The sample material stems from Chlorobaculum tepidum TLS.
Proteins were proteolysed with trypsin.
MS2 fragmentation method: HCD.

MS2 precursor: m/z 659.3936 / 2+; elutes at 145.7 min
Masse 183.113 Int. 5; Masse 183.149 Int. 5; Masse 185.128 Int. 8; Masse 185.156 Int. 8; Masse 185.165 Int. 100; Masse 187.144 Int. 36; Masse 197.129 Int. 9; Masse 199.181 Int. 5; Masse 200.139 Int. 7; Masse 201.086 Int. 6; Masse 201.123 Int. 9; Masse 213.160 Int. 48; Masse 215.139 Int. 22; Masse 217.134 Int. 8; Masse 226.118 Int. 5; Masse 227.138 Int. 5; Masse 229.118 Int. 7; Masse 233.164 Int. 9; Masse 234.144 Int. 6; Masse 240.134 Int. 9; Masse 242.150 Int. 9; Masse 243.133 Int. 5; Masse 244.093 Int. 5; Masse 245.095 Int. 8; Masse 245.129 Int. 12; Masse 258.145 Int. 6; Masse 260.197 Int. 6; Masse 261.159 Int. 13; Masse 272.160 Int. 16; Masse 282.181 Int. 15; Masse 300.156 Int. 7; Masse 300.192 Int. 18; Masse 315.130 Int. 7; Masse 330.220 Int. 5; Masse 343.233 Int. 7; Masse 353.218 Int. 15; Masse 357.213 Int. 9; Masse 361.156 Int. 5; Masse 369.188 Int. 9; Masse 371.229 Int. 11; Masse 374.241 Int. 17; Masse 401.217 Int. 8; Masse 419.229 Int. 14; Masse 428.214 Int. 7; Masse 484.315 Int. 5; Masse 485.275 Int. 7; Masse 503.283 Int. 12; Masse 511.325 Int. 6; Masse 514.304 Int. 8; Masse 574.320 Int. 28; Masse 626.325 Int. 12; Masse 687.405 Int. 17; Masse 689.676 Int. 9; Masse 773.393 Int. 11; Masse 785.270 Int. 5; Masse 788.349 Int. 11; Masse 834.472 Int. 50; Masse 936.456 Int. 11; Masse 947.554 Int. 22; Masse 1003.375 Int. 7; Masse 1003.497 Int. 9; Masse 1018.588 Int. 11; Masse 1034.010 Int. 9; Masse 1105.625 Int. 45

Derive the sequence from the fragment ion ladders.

The uncharged mass of the precursor at m/z 659.3936 (2+) is 1316.773 Da.

y series, C-terminal residue first, counted from water plus a proton (19.018):
y2 260.197: +241.179 = a gap that may be K + L/I (this step gives no order)
y3 374.241: +114.044 = N
y4 503.283: +129.042 = E
y5 574.320: +71.037 = A
y6 687.405: +113.085 = L/I
y7 834.472: +147.067 = F
y8 947.554: +113.082 = L/I
y9 1018.588: +71.034 = A
y10 1105.625: +87.037 = S
Gap between the last y ion and the whole peptide (MH+): 212.15 = a gap that may be L/I + V (this step gives no order)

b series (read from the N-terminus; start 1.007, a proton):
b2 213.160: +212.153 = a gap that may be L/I + V (this step gives no order)
b3 300.192: +87.032 = S
b4 371.229: +71.037 = A
b5 484.315: +113.086 = L/I

That gives [gap 212.153]SALFLAEN[gap 241.179]; these steps do not settle the rest. Read L as L or I.

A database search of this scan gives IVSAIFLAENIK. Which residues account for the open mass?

212.153 = IV (calculated 212.152)
241.179 = IK (calculated 241.179)
Its calculated mass is 1316.770 Da, and the precursor gives 1316.773.

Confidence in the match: 0.99
Annotated peaks: 260.197 y2 | 374.241 y3 | 503.283 y4 | 574.320 y5 | 687.405 y6 | 834.472 y7 | 947.554 y8 | 1018.588 y9 | 1105.625 y10 | 213.160 b2 | 300.192 b3 | 371.229 b4 | 484.315 b5 | 357.213 y3-NH3 | 485.275 y4-H2O | 282.181 b3-H2O | 353.218 b4-H2O | 185.165 a2 | 343.233 a4 | 185.128 internal-AI | 201.086 internal-AE | 233.164 internal-IF-CO | 240.134 internal-VSA-H2O | 244.093 internal-EN | 258.145 internal-VSA | 261.159 internal-IF | 272.160 internal-SAI | 315.130 internal-AEN | 419.229 internal-SAIF | 428.214 internal-LAEN